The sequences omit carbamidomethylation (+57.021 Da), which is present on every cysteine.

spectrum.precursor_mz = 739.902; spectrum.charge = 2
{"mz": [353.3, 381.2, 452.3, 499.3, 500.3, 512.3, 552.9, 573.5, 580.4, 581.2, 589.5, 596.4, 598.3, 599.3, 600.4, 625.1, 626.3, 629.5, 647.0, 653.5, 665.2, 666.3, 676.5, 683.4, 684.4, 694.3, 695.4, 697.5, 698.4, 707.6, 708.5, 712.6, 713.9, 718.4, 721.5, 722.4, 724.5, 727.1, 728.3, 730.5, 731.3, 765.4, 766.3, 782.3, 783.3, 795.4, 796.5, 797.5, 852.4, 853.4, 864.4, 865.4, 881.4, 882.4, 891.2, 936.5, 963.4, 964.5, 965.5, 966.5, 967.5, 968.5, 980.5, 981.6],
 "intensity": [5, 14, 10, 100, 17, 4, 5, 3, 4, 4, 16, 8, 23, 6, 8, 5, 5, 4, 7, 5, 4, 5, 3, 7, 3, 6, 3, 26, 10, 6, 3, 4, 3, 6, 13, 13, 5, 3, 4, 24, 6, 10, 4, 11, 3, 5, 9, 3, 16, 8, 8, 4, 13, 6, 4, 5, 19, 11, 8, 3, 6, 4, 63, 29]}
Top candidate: ADDPLGNVVVPLNR
How sure: 98%
Modified residues: none
Elemental formula: C64H107N19O21
Monoisotopic mass: 1477.7889 Da
Intensity explained: 66%
Protein: C2 domain-containing protein (KP509_29G061200, A0A8T2R9Z0)
Location: 205-218
Order taken from the database: A1-D3, P4-L5, G6-N7, P11-R14
Assignments: 499.3 -> y4+ | 598.3 -> y5+ +V | 697.5 -> y6+ +V | 796.5 -> y7+ +V | 967.5 -> y9+ +GN | 589.5 -> y11++ +PL | 512.3 -> b5+ | 683.4 -> b7+ +GN | 782.3 -> b8+ +V | 881.4 -> b9+ +V | 980.5 -> b10+ +V | 580.4 -> y5-H2O+ | 381.2 -> b4-H2O+ | 666.3 -> b7-NH3+ | 765.4 -> b8-NH3+ | 864.4 -> b9-NH3+ | 963.4 -> b10-NH3+ | 500.3 -> y4+ isotope | 599.3 -> y5+ isotope | 684.4 -> b7+ isotope | 698.4 -> y6+ isotope | 766.3 -> b8-NH3+ isotope | 783.3 -> b8+ isotope | 797.5 -> y7+ isotope | 865.4 -> b9-NH3+ isotope | 882.4 -> b9+ isotope | 964.5 -> b10-NH3+ isotope | 968.5 -> y9+ isotope | 981.6 -> b10+ isotope

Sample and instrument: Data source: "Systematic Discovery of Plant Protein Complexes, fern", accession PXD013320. The origin of the sample is Ceratopteris richardii. The sample: run type: fraction series; material: frond extract; extract: native extract, size exclusion chromatography. The digestion used trypsin. Spectrometer: Orbitrap Fusion. Fragment m/z values are accurate only to about 0.5.